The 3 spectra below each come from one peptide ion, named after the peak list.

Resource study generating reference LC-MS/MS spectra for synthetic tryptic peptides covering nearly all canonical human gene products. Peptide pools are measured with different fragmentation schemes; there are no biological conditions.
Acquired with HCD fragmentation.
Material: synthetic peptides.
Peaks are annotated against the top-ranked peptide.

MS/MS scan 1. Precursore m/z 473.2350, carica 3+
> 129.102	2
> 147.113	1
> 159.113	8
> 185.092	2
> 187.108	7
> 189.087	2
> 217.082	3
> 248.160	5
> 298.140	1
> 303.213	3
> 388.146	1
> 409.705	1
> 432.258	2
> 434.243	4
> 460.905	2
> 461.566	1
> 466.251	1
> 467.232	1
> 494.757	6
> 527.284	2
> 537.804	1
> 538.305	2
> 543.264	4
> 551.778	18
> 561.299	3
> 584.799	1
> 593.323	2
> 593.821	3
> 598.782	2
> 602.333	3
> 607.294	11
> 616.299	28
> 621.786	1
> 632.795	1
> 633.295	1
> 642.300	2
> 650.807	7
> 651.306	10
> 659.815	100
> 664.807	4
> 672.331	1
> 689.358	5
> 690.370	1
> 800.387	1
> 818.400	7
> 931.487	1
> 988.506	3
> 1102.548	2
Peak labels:
147.113	y1 +K
303.213	y2 +R
432.258	y3 +E
561.299	y4 +E
689.358	y5 +Q
818.400	y6 +E
409.705	y6++
931.487	y7 +L
466.251	y7++
988.506	y8 +G
494.757	y8++
1102.548	y9 +N
551.778	y9++
616.299	y10++ +E
659.815	y11++ +S
187.108	b2 +VS
129.102	y1-H2O
672.331	y5-NH3
800.387	y6-H2O
543.264	y9-NH3++
607.294	y10-H2O++
650.807	y11-H2O++
651.306	y11-NH3++
298.140	b3-H2O
159.113	a2
467.232	precursor-H2O+++
189.087	internal SE-CO
217.082	internal SE
388.146	internal SENG
Proposed peptide: VSENGLEQEERK, 99%

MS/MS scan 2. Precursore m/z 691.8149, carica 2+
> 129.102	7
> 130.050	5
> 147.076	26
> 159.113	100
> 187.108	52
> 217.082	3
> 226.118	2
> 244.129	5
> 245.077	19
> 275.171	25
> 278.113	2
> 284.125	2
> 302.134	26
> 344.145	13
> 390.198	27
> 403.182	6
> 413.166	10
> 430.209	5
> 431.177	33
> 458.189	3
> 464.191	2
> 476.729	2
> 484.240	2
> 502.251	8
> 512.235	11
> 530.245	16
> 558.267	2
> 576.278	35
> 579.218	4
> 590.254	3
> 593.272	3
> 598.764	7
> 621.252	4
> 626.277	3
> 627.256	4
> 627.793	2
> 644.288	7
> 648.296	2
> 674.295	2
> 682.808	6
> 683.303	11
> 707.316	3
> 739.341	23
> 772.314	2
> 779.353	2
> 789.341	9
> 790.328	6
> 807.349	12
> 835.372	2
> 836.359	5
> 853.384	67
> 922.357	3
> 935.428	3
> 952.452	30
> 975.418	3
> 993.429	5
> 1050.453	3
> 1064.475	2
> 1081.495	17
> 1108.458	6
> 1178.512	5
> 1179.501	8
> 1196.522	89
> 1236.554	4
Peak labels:
147.076	y1 +Q
275.171	y2 +K
390.198	y3 +D
576.278	y4 +W
739.341	y5 +Y
853.384	y6 +N
952.452	y7 +V
476.729	y7++
1081.495	y8 +E
1196.522	y9 +D
598.764	y9++
648.296	y10++ +V
187.108	b2 +SV
302.134	b3 +D
431.177	b4 +E
530.245	b5 +V
644.288	b6 +N
807.349	b7 +Y
993.429	b8 +W
1108.458	b9 +D
1236.554	b10 +K
130.050	y1-NH3
558.267	y4-H2O
835.372	y6-H2O
836.359	y6-NH3
935.428	y7-NH3
1064.475	y8-NH3
1178.512	y9-H2O
1179.501	y9-NH3
590.254	y9-NH3++
284.125	b3-H2O
413.166	b4-H2O
512.235	b5-H2O
626.277	b6-H2O
627.256	b6-NH3
789.341	b7-H2O
790.328	b7-NH3
975.418	b8-H2O
159.113	a2
403.182	a4
502.251	a5
779.353	a7
682.808	precursor-H2O++
683.303	precursor-NH3++
217.082	internal DE-CO
244.129	internal DK
245.077	internal DE
278.113	internal NY
344.145	internal VDE
430.209	internal WDK
458.189	internal DEVN
464.191	internal NYW
579.218	internal NYWD
593.272	internal YWDK
Proposed peptide: SVDEVNYWDKQ, 99%

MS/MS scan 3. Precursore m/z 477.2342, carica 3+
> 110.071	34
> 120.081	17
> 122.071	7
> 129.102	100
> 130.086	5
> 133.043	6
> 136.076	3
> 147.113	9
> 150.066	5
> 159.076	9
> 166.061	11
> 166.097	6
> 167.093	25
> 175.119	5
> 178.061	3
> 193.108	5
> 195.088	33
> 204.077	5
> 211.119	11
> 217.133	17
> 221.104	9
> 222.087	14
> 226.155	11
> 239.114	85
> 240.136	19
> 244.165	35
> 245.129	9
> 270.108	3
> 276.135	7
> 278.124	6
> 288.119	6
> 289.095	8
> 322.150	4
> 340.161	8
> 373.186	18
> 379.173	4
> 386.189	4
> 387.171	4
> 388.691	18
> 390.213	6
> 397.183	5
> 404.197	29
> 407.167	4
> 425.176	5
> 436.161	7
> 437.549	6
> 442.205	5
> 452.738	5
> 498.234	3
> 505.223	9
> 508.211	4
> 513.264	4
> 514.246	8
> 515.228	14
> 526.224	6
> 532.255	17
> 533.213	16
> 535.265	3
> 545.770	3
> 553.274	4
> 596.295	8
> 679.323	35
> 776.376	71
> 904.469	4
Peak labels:
147.113	y1 +K
244.165	y2 +P
404.197	y3 +C[Carbamidomethyl]
532.255	y4 +Q
679.323	y5 +F
776.376	y6 +P
388.691	y6++
904.469	y7 +K
452.738	y7++
545.770	y9++ +GE
596.295	y10++ +T
239.114	b2 +TH
340.161	b3 +T
397.183	b4 +G
526.224	b5 +E
129.102	y1-H2O
130.086	y1-NH3
226.155	y2-H2O
387.171	y3-NH3
514.246	y4-H2O
515.228	y4-NH3
221.104	b2-H2O
322.150	b3-H2O
379.173	b4-H2O
508.211	b5-H2O
211.119	a2
498.234	a5
159.076	internal TG
217.133	internal PF-CO
245.129	internal PF
270.108	internal TGE-H2O
276.135	internal FQ
288.119	internal TGE
289.095	internal QC[Carbamidomethyl]
373.186	internal PFQ
425.176	internal HTGE
436.161	internal FQC[Carbamidomethyl]
110.071	H immonium
120.081	F immonium
133.043	C(cam) immonium
Proposed peptide: THTGEKPFQC[Carbamidomethyl]PK, 99%